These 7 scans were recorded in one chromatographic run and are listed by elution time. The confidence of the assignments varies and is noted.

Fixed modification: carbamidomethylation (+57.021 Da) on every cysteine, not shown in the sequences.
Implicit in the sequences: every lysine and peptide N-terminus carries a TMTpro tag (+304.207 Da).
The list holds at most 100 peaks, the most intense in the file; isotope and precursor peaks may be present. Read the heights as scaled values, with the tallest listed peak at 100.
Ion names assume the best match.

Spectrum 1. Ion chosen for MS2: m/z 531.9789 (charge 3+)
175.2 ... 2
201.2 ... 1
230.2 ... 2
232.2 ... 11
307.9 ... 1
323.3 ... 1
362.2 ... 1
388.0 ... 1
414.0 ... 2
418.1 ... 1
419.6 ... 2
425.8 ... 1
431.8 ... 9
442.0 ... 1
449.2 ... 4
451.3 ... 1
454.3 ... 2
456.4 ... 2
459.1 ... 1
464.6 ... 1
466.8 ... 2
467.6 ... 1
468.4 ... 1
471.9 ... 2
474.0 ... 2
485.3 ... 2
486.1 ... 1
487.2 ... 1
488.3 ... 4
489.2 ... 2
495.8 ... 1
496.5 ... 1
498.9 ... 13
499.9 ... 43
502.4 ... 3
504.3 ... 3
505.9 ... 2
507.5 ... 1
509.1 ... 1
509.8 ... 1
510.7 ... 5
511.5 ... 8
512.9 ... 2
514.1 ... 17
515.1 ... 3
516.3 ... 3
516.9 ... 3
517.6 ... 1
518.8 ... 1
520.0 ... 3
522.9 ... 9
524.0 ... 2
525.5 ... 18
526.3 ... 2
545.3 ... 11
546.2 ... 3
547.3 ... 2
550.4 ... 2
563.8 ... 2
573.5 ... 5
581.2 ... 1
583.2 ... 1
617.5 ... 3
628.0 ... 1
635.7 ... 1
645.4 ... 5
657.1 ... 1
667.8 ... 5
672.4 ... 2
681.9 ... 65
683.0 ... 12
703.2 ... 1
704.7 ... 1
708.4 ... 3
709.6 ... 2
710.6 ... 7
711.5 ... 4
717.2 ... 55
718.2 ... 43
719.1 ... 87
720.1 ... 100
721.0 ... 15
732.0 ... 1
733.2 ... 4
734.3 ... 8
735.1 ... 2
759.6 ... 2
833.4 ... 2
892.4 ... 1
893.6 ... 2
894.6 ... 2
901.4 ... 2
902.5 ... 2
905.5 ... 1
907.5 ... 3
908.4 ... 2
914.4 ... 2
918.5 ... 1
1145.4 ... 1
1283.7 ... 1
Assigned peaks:
- y2, 232.2
- y5, 545.3
- y8++, 573.5
- b2, 449.2
- b5++, 525.5
- b8++, 681.9
- b9++, 710.6
Call: GSPAKPSEGR - very strong, 99%
Elemental formula: C56[13C]14H118N16[15N]4O21
Backbone bonds with an ion: 4 of 9
Taxon: Homo sapiens

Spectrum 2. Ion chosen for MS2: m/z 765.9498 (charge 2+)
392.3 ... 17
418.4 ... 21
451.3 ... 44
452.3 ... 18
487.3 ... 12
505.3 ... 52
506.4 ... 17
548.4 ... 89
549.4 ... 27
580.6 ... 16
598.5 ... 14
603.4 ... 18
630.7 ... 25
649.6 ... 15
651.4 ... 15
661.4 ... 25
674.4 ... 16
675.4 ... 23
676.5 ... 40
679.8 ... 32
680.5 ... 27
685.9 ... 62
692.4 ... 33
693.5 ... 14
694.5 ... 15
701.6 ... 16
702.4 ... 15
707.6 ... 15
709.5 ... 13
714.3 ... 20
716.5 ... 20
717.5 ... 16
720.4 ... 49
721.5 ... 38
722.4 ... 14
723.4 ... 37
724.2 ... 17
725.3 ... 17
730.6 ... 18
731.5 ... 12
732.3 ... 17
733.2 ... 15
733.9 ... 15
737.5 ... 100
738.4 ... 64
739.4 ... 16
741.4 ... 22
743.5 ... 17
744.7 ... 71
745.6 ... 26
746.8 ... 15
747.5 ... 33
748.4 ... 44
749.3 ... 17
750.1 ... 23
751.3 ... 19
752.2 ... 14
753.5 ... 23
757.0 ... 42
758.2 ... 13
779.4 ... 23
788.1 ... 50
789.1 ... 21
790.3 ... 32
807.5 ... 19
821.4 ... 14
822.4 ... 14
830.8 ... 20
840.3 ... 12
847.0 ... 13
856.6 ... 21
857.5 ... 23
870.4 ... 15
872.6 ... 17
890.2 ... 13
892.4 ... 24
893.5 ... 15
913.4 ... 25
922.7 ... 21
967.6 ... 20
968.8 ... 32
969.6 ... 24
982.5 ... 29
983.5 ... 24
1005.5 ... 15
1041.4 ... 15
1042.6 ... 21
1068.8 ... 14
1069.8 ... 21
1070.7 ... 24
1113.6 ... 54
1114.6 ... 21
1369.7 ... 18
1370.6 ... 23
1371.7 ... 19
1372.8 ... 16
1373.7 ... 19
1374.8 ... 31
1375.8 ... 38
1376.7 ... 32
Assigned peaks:
- y7, 857.5
- y9, 1042.6
- y10, 1113.6
- b1, 418.4
- b3, 603.4
- b4, 674.4
- b6, 872.6
- b7-H2O, 982.5
- p-H2O++, 757.0
Call: IANAVVQNLER - strong, 90%
Elemental formula: C60[13C]7H116N18[15N]2O20
Backbone bonds with an ion: 5 of 10
Taxon: Homo sapiens

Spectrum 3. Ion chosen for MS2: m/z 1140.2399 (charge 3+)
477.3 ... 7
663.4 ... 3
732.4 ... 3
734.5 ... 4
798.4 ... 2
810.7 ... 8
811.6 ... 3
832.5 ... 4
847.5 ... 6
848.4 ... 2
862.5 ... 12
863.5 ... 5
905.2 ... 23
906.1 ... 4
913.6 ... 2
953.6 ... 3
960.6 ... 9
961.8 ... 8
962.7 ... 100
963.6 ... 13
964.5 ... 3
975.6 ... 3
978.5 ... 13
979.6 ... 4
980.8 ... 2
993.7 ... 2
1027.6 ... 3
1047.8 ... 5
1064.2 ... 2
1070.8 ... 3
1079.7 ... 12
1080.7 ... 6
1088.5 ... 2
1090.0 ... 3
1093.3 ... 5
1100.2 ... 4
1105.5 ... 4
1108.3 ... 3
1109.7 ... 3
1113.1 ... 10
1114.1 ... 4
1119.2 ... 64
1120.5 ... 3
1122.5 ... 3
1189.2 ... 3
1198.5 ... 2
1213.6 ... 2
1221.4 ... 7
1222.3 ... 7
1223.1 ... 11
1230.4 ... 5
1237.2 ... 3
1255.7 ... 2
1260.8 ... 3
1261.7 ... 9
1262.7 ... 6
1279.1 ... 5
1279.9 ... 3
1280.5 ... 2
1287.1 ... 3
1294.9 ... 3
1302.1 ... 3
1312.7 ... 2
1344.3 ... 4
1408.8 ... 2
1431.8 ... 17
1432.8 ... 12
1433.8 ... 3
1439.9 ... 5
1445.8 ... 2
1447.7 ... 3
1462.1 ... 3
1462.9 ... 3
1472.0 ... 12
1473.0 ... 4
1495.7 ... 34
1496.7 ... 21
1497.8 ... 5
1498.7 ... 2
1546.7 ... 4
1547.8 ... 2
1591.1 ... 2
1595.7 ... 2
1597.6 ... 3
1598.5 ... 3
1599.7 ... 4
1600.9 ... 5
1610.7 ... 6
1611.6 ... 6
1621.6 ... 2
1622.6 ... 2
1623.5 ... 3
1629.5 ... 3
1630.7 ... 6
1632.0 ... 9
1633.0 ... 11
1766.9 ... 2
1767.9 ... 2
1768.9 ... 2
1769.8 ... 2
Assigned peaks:
- y7, 732.4
- y9, 978.5
- y14, 1495.7
- y15, 1610.7
- y17++, 1079.7
- y24++, 1472.0
- b2, 477.3
- b5, 734.5
- b6, 847.5
- b7, 960.6
- b9, 1261.7
- b11++, 905.2
- b15++, 1090.0
- b19++, 1344.3
- b12++ or y23+++, 962.7
- b6 13C, 848.4
- y9 13C, 979.6
- b9 13C, 1262.7
- y14 13C, 1496.7
- y15 13C, 1611.6
Call: GDGAELIWDKDDPSAM[+15.9949]DFVTSAANLR - very strong, 99%
Elemental formula: C136[13C]14H234N34[15N]4O50S
Backbone bonds with an ion: 10 of 25
Taxon: Homo sapiens

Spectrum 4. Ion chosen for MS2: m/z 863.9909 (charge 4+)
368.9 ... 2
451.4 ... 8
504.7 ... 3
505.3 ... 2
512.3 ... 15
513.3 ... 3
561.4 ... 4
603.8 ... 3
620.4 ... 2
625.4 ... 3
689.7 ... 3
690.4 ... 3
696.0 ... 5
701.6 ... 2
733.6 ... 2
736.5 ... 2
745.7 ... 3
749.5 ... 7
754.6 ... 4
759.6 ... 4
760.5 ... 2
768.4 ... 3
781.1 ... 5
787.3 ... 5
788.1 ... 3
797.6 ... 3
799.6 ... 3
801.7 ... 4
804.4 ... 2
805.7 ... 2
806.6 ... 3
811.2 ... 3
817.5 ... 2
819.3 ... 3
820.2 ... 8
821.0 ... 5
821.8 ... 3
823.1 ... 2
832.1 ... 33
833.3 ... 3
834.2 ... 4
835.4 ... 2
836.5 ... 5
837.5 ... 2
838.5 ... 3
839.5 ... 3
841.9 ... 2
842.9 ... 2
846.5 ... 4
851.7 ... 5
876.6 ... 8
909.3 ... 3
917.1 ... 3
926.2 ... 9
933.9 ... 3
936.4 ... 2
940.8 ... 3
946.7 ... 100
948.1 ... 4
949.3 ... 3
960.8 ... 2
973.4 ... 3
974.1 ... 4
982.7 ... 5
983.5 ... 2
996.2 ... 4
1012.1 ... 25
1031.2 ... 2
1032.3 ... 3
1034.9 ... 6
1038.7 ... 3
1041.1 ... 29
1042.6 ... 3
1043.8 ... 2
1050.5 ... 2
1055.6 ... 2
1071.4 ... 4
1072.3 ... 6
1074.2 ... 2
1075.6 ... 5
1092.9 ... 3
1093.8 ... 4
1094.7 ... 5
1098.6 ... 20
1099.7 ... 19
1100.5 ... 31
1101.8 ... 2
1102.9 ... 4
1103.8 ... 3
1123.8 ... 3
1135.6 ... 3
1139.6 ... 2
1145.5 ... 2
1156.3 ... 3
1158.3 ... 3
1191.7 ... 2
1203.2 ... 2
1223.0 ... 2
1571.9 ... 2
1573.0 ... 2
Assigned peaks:
- y3, 736.5
- y21+++, 1012.1
- b11++, 926.2
Call: DKGVLQEEEDVLVNVNLVDKER - very strong, 99%
Elemental formula: C132[13C]21H257N33[15N]6O49
Backbone bonds with an ion: 3 of 21
Taxon: Homo sapiens

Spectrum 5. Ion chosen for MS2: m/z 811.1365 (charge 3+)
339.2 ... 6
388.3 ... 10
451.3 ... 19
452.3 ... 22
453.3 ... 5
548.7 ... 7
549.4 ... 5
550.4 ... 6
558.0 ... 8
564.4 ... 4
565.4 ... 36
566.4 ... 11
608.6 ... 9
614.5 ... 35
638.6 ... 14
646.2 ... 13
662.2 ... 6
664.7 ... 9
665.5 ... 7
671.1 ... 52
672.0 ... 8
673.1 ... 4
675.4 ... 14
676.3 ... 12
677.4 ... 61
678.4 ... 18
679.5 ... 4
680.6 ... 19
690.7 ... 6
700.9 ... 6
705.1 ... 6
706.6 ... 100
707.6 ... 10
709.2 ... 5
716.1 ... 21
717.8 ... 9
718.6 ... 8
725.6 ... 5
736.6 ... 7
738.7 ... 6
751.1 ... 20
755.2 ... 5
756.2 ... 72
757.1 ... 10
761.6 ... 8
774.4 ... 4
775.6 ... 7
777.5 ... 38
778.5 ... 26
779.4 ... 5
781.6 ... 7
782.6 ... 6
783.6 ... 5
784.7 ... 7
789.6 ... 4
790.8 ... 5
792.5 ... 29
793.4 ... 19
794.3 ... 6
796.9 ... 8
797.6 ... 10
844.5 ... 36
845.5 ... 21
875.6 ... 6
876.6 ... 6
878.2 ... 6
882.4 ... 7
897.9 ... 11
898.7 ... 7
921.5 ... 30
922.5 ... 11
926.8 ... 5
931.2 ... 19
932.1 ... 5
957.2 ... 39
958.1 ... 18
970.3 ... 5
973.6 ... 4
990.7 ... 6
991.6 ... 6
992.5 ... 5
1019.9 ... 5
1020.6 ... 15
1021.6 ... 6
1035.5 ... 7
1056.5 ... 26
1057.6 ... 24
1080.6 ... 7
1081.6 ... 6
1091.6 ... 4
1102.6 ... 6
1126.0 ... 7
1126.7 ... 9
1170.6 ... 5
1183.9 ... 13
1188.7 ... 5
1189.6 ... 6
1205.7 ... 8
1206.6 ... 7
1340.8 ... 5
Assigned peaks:
- y1, 451.3
- y3, 677.4
- y3++, 339.2
- y4, 792.5
- y5, 921.5
- y6, 1020.6
- y7, 1091.6
- y10++, 716.1
- b3, 675.4
- b8++, 558.0
- b9++, 614.5
- b10, 1340.8
- b10++, 671.1
- b11++, 706.6
- b12++, 756.2
- y4-H2O, 774.4
- y3 13C, 678.4
- y4 13C, 793.4
- y5 13C, 922.5
- y6 13C, 1021.6
Call: EQIPAGTLLLAVEDPEK - very strong, 99%
Elemental formula: C97[13C]14H185N21[15N]4O34
Backbone bonds with an ion: 10 of 16
Taxon: Homo sapiens

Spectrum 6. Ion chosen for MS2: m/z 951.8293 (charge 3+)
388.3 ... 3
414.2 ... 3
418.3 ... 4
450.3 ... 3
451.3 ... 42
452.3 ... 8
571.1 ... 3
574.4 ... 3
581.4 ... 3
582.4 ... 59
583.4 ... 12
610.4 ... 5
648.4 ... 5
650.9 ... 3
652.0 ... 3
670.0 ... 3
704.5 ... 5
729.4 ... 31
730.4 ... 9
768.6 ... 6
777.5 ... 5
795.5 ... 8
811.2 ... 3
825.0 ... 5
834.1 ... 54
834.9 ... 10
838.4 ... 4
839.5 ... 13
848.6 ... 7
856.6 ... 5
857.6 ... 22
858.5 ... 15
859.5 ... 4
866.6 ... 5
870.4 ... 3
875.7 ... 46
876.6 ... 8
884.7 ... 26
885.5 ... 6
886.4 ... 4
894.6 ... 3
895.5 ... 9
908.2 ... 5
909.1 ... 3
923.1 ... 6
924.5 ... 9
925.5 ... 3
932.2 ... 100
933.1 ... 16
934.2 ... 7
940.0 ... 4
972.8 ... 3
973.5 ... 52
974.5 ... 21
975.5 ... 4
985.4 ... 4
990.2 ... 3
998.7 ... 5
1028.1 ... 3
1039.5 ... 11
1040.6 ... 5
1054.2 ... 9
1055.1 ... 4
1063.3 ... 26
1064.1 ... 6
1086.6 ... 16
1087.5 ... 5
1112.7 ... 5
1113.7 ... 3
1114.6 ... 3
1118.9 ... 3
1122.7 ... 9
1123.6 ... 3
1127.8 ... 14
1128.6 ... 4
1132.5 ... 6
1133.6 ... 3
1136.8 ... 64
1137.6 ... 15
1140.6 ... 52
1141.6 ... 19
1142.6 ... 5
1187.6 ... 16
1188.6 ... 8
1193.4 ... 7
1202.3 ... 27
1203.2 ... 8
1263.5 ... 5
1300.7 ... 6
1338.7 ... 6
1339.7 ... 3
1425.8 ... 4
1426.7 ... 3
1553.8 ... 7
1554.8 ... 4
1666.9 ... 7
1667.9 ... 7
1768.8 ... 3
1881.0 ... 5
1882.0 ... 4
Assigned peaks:
- y1, 451.3
- y2, 582.4
- y3, 729.4
- y4, 858.5
- y5, 973.5
- y6, 1086.6
- y7, 1187.6
- y8, 1300.7
- y8++, 650.9
- y12++, 857.6
- b1, 418.3
- b3, 648.4
- b4, 795.5
- b5, 924.5
- b6, 1039.5
- b7, 1140.6
- b9, 1338.7
- b9++, 670.0
- b10, 1425.8
- b11, 1553.8
- b12, 1666.9
- b12++, 834.1
- b13++, 884.7
- b14, 1881.0
- b15++, 998.7
- b16++, 1063.3
- b17++, 1136.8
- b18++, 1202.3
- b7-H2O, 1122.7
- b13-H2O++, 875.7
- b14-H2O++, 932.2
- b16-H2O++, 1054.2
- b17-H2O++, 1127.8
- y1 13C, 452.3
- y2 13C, 583.4
- y3 13C, 730.4
- y4 13C, 859.5
- b5 13C, 925.5
- y5 13C, 974.5
- b6 13C, 1040.6
- y6 13C, 1087.5
- b7-H2O 13C, 1123.6
- b7 13C, 1141.6
- y7 13C, 1188.6
- b9 13C, 1339.7
- b10 13C, 1426.7
- b11 13C, 1554.8
- b12 13C, 1667.9
- b14 13C, 1882.0
Call: LTEFEDTPTSQLTIDEFMK - very strong, 99%
Elemental formula: C115[13C]14H203N23[15N]4O42S
Backbone bonds with an ion: 16 of 18
Taxon: Homo sapiens

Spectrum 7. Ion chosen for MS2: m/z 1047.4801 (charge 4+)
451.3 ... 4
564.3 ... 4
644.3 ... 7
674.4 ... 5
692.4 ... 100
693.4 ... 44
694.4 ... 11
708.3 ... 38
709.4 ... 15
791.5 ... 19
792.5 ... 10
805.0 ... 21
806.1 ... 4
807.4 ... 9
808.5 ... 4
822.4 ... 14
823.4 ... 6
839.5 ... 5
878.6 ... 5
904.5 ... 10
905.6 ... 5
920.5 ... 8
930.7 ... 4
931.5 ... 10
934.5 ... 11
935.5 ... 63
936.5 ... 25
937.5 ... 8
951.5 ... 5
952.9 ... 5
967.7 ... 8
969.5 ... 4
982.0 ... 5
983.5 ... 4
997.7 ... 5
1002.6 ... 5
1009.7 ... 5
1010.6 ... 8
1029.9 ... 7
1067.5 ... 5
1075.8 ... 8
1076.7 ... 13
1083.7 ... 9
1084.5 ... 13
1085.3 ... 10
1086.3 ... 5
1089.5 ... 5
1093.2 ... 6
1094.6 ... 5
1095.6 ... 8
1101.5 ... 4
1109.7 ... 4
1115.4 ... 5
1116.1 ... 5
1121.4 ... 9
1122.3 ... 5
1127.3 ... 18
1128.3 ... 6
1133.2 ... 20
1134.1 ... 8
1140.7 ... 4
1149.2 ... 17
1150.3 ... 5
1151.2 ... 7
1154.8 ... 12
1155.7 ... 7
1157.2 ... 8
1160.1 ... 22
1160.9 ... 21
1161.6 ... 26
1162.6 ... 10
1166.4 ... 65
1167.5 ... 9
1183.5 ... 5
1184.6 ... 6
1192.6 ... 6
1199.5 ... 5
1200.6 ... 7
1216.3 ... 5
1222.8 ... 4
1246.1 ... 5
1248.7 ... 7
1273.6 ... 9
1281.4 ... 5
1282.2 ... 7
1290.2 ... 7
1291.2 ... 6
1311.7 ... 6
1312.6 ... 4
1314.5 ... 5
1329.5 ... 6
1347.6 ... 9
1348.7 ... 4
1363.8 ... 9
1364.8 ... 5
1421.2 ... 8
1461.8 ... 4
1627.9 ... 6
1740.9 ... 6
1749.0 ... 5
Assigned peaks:
- y6, 692.4
- y7, 791.5
- y8, 904.5
- y9, 1067.5
- y24++, 1290.2
- y25++, 1363.8
- b2, 564.3
- b4, 822.4
- b5, 935.5
- b7, 1161.6
- b8, 1347.6
- b9, 1461.8
- b10++, 805.0
- b13++, 934.5
- b17++, 1149.2
- b18++, 1192.6
- y11-H2O, 1311.7
- y7 13C, 792.5
- b4 13C, 823.4
- y8 13C, 905.6
- b5 13C, 936.5
- b7 13C, 1162.6
- y11-H2O 13C, 1312.6
- b8 13C, 1348.7
Call: CVEELPEWNFDGSSTLQSEGSNSDM[+15.9949]YLVPAAMFR - weak, 60%; alternatively CVEELPEWNFDGSSTLQSEGSNSDMYLVPAAM[+15.9949]FR - very weak, 30%
Positional isomers that this scan does not fully resolve.
Taxon: Homo sapiens

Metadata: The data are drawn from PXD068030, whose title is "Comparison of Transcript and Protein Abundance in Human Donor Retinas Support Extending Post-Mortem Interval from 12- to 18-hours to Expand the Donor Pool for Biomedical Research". This one is from Homo sapiens. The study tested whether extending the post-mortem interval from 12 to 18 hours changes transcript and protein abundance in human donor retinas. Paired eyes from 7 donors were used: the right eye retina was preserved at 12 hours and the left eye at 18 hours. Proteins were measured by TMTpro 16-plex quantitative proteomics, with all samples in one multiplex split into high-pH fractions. Sample details: material: retina (macular punch inferior to fovea); mixed in multiplex: post-mortem interval 12 h and 18 h, 7 donors; fraction: high pH fraction 26% acetonitrile. The enzyme used for digestion was trypsin. Fragmentation by CID; spectra measured on Orbitrap Eclipse. Fragment masses are of low resolution, good to about 0.5 m/z.